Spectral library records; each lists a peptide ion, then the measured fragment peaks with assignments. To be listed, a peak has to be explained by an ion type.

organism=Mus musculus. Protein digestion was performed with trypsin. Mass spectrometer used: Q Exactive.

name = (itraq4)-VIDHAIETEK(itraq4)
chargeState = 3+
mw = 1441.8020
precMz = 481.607
"m/z","相対強度","帰属"
"817.442","100","y6-NH3"
"145.108","46","cleaved tag"
"305.178","42","b4 2+"
"472.290","38","b3"
"110.071","37","H immonium"
"291.215","37","y1"
"650.347","16","y4"
"402.248","15","y2-H2O"
"521.306","13","y3"
"244.177","10","b1"
"420.258","10","y2"
"504.278","9","y3-NH3"
"632.338","9","y4-H2O"
"609.349","8","b4"
"216.183","7","a1"
"102.055","6","E immonium"
"340.696","6","b5 2+"
"763.434","6","y5"
"366.177","6","internal IDH"
"581.353","4","a4"
"357.262","3","b2"
"680.386","3","b5"
Assignment confidence: 0.99

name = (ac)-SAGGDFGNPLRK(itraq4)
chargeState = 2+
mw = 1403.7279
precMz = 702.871
"m/z","相対強度","帰属"
"291.215","100","y1"
"145.108","54","cleaved tag"
"488.297","43","y7 2+"
"183.076","26","b2-H2O"
"301.113","23","internal AGGD"
"657.454","22","y4"
"828.519","21","y6"
"120.081","18","F immonium"
"975.586","18","y7"
"640.428","17","y4-NH3"
"258.109","16","b3"
"638.354","14","y11 2+"
"1204.652","12","y10"
"603.334","10","y10 2+ 13C"
"771.497","9","y5"
"602.831","8","y10 2+"
"694.369","8","parent-H2O 2+ 13C"
"201.087","7","b2"
"315.130","7","b4"
"430.156","7","b5"
"430.290","6","y2-NH3"
"811.493","6","y6-NH3"
"412.145","6","b5-H2O"
"230.077","6","internal GGD"
"754.472","6","y5-NH3"
"447.314","5","y2"
"414.762","5","y6 2+"
"112.087","5","R-NH3 immonium"
"693.868","5","parent-H2O 2+"
Assignment confidence: 0.99

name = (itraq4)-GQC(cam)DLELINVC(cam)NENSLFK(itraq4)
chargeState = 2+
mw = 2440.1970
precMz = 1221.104
"m/z","相対強度","帰属"
"605.247","100","b4"
"847.373","68","b6"
"291.214","37","y1"
"438.283","36","y2"
"718.327","27","b5"
"960.457","24","b7"
"145.108","16","cleaved tag"
"638.398","14","y4"
"330.189","13","b2"
"490.220","13","b3"
"551.367","11","y3"
"462.223","10","a3"
"752.443","9","y5"
"819.377","9","a6"
"302.194","9","a2"
"202.130","8","b1"
"588.219","6","b4-NH3"
"1073.541","6","b8"
"690.337","6","a5"
"174.136","5","a1"
"404.122","5","internal QC(cam)D"
"1155.564","4","y8"
"995.526","4","y7"
"829.361","3","b6-H2O"
"389.149","3","internal C(cam)DL"
"1368.667","3","y10"
"228.134","3","internal IN"
"932.464","3","a7"
"133.043","3","C(cam) immonium"
"1138.538","3","y8-NH3"
"863.478","3","y6-H2O"
"244.093","3","internal NE"
"276.065","2","internal C(cam)D"
"275.081","2","internal C(cam)N"
"1254.618","2","y9"
"214.118","2","internal NV"
"243.133","2","internal LE"
"315.167","2","internal NSL"
"120.081","1","F immonium"
Assignment confidence: 0.99

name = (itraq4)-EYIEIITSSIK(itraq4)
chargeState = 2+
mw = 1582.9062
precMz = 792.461
"m/z","相対強度","帰属"
"679.342","100","b4"
"437.215","88","b2"
"291.215","87","y1"
"274.152","62","b1"
"550.299","55","b3"
"679.411","39","y5"
"404.299","33","y2"
"246.156","30","a1"
"145.108","28","cleaved tag"
"491.330","27","y3"
"522.305","27","a3"
"578.363","26","y4"
"136.076","19","Y immonium"
"1034.614","17","y8"
"243.134","16","internal IE"
"406.198","12","internal YIE"
"905.579","12","y7"
"215.139","10","internal IT"
"277.155","10","internal YI"
"409.220","9","a2"
"249.160","9","internal YI-CO"
"651.350","8","a4"
"1310.769","7","y10"
"187.144","6","internal IT-CO"
"356.217","6","internal IEI"
"197.129","6","internal IT-H2O"
"473.320","5","y3-H2O"
"661.399","4","y5-H2O"
"227.176","4","internal II"
"102.055","4","E immonium"
Assignment confidence: 0.99